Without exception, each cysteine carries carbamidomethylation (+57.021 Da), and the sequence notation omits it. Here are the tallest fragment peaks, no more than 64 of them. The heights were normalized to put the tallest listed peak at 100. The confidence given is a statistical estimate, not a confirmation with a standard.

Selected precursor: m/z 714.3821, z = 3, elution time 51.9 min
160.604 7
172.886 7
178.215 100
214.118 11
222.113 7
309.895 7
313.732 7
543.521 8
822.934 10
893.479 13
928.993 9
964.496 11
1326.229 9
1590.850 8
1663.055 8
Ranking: no confident match
Precursor neutral mass: 2140.124 Da

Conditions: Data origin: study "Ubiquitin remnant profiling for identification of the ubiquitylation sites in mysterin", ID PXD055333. The sample analysed here came from Homo sapiens. Recorded for this sample: strain: HEK293T; material: cells; extract: K-ε-GG ubiquitin remnant peptide enrichment. Digestion protease: trypsin. Data were collected with HCD fragmentation on Orbitrap Fusion Lumos.